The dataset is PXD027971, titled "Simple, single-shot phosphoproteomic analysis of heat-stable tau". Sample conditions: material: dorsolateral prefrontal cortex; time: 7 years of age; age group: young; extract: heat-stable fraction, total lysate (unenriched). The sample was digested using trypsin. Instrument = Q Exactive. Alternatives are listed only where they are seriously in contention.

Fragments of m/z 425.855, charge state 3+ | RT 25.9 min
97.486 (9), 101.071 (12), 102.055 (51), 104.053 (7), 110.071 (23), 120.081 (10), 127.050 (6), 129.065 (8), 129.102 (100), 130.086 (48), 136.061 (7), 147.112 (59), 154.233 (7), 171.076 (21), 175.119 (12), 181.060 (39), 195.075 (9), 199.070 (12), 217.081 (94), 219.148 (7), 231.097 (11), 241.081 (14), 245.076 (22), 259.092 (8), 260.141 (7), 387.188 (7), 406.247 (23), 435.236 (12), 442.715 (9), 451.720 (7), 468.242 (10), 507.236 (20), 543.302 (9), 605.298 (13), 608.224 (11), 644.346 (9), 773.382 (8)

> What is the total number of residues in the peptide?
Length: 10 residues.

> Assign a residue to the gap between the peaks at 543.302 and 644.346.
Gap 101.044: threonine (T), residue mass 101.048.

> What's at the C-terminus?
Lysine, symbol K.

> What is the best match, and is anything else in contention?
DEEEETHMKK
Match confidence: 0.99

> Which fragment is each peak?
102.055 immonium E
104.053 immonium M
110.071 immonium H
129.102 y(1)-H2O
130.086 y(1)-NH3
147.112 y(1)
217.081 a(2)
231.097 ET internal
241.081 EE-H2O internal
245.076 b(2)
259.092 EE internal
260.141 MK internal
406.247 y(3)
442.715 y(7)-H2O++
451.720 y(7)++
507.236 y(8)-H2O++
543.302 y(4)
644.346 y(5)
773.382 y(6)

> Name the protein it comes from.
Drebrin (DBN1, F6WFH5, Macaca mulatta), residues 262 to 271.